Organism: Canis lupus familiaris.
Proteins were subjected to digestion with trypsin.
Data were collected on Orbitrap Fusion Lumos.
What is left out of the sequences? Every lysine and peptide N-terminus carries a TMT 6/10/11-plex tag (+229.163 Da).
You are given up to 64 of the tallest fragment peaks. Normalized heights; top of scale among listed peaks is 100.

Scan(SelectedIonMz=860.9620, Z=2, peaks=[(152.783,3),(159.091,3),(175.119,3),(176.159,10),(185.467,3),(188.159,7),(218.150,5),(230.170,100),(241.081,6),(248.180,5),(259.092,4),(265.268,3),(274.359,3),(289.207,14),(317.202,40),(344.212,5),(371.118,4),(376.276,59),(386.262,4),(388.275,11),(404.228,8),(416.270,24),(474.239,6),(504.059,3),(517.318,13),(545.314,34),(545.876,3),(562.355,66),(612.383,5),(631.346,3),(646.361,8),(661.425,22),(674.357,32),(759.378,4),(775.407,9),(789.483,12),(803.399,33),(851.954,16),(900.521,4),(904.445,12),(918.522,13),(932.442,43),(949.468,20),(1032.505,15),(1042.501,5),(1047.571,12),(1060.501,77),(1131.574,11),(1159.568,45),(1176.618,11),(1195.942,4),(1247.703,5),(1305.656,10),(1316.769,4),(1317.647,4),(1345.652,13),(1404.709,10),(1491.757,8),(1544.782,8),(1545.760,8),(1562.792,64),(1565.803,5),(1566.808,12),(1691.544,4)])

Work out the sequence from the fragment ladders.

The precursor, m/z 860.9620 with charge state 2+, has neutral mass 1719.909 Da.

y-ion ladder, read starting at the C-terminus, from H2O plus a proton (19.018):
y1 376.276: +357.258 = K(+229.16)
y2 562.355: +186.079 = W
y3 661.425: +99.070 = V
y4 789.483: +128.058 = Q
y5 918.522: +129.039 = E
y6 1047.571: +129.049 = E
y7 1176.618: +129.047 = E
y8 1305.656: +129.038 = E
Gap from the last y ion to MH+: 415.26 = maybe W, or S + V, after taking off the terminal +229.16; order not shown

b ions, from the N-terminus, starting at a proton (1.007):
b1 317.202: +316.195 = S with the terminal +229.16
b2 416.270: +99.068 = V
b3 545.314: +129.044 = E
b4 674.357: +129.043 = E
b5 803.399: +129.042 = E
b6 932.442: +129.043 = E
b7 1060.501: +128.059 = Q
b8 1159.568: +99.067 = V
b9 1345.652: +186.084 = W
From the last b ion up to MH+ less water: 357.25 = K(+229.16)

The spectrum matches SVEEEEQVWK, whose calculated mass is 1719.909 Da.

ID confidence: 99%
Peaks accounted for:
m/z 230.170: cleaved tag
m/z 1060.501: b7
m/z 562.355: y2
m/z 376.276: y1
m/z 1159.568: b8
m/z 932.442: b6
m/z 317.202: b1
m/z 545.314: b3
m/z 803.399: b5
m/z 674.357: b4
m/z 416.270: b2
m/z 661.425: y3
m/z 851.954: p-H2O 2+
m/z 1032.505: a7
m/z 289.207: a1
m/z 918.522: y5
m/z 1345.652: b9
m/z 517.318: a3
m/z 904.445: a6
m/z 1047.571: y6
m/z 789.483: y4
m/z 1176.618: y7
m/z 388.275: a2
m/z 1131.574: a8
m/z 1305.656: y8
m/z 775.407: a5
m/z 646.361: a4
m/z 241.081: internal EE-H2O
m/z 259.092: internal EE
m/z 1317.647: a9
m/z 900.521: y5-H2O
m/z 159.091: imm W